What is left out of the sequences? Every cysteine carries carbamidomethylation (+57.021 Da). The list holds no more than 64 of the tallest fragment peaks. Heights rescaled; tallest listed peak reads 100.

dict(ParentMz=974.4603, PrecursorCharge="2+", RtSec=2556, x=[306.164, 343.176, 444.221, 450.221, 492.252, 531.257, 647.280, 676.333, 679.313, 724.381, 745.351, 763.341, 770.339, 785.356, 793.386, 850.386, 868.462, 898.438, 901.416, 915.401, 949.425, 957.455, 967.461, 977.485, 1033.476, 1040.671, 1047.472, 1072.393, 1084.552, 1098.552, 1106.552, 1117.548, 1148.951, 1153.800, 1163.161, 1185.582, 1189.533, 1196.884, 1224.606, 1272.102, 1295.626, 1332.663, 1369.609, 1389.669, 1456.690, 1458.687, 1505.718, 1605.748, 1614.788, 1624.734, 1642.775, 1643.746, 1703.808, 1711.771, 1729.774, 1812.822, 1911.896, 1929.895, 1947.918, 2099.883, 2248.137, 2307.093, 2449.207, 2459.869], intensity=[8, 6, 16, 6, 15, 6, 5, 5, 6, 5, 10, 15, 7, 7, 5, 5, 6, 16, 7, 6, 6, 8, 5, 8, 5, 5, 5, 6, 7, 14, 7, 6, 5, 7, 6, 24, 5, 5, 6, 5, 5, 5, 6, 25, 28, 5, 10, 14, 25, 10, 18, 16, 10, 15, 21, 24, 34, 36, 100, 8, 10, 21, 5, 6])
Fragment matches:
  306.164 y3
  343.176 b3
  444.221 b4
  492.252 y4
  763.341 b7
  770.339 y6
  850.386 b8
  898.438 y7
  1098.552 y9
  1185.582 y10
  1332.663 y11
  1389.669 y12
  1456.690 b13
  1605.748 y14
  1624.734 b14-H2O
  1642.775 b14
  1711.771 b15-H2O
  1729.774 b15
  1812.822 b16-H2O
  1947.918 p
Best hit: GWVTDGFSSLKDYWSTV (confidence 0.99)
Elemental formula: C91H126N20O28; Monoisotopic mass: 1946.9050 Da; Precursor mass error: +0.5 ppm; Explained intensity: 51%; Cleavages seen: 11 of 16; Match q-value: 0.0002; From protein: Apolipoprotein C-III (APOC3, P02656); Position in protein: 61-77; Protein's organism: Homo sapiens; Precursor neutral mass: 1946.906 Da; Residues whose order the peaks leave open: G1-V3, S9-L10, D12-Y13, T16-V17

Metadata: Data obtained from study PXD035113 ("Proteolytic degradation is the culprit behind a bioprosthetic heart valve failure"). The biological material was derived from Homo sapiens. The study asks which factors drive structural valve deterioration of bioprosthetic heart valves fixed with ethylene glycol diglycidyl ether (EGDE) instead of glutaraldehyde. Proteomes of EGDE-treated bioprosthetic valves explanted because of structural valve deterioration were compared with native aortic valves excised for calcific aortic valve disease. Enzymatic digestion was performed using trypsin. The measurements were made on maXis.